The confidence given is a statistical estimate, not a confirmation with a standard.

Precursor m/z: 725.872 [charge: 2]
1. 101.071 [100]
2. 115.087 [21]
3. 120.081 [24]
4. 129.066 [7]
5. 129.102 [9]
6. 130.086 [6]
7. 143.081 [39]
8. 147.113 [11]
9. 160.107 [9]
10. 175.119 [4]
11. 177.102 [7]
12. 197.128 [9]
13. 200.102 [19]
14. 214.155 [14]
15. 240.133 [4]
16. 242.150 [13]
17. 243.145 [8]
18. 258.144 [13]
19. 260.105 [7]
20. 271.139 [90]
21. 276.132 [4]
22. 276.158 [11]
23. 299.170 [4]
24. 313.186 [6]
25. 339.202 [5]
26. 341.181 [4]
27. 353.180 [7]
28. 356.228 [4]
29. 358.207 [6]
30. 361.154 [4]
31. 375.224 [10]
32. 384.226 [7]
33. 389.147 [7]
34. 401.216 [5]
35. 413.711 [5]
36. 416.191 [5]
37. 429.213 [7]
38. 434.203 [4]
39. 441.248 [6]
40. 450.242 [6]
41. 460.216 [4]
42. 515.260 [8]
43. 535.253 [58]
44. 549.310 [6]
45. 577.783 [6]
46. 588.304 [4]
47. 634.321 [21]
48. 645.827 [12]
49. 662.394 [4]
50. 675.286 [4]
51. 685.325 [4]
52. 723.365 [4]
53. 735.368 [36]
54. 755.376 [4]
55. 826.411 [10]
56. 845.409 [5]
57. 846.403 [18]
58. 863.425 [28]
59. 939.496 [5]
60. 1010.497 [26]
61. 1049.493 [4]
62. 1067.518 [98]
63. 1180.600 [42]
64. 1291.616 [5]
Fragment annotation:
  147.11 y1+
  276.16 y2+
  375.22 y3+
  535.25 y4+
  634.32 y5+
  735.37 y6+
  863.43 y7+
  1010.50 y8+
  1067.52 y9+
  1180.60 y10+
  143.08 b2+
  271.14 b3+
  384.23 b4+
  441.25 b5+
  129.10 y1-H2O+
  130.09 y1-NH3+
  258.14 y2-H2O+
  845.41 y7-H2O+
  846.40 y7-NH3+
  645.83 y11-H2O++
  115.09 a2+
  243.15 a3+
  356.23 a4+
  200.10 int. AQ
  214.16 int. QL-CO
  242.15 int. QL
  260.11 int. VC(cam)
  276.13 int. FQ
  299.17 int. QLG
  313.19 int. AQL
  361.15 int. TVC(cam)
  389.15 int. C(cam)VE
  434.20 int. GFQT
  460.22 int. TVC(cam)V
  101.07 immonium Q
  120.08 immonium F
Suggested sequence: AAQLGFQTVC(cam)VEK 99%
PTMs: carbamidomethylation on C10; Molecular formula: C63H103N17O20S; Theoretical neutral mass: 1449.7286 Da; Bond coverage: 11 of 12

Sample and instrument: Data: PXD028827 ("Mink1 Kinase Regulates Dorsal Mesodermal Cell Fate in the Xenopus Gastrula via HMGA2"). Derived from Xenopus tropicalis. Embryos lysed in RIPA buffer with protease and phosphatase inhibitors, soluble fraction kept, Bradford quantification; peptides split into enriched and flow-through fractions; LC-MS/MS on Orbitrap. The sample: material: whole embryo lysate, soluble fraction; genotype: mink1 crispant; treatment: Cas9 with mink1 sgRNA injection; time: stage 12. Analysis was carried out on LTQ Orbitrap Elite.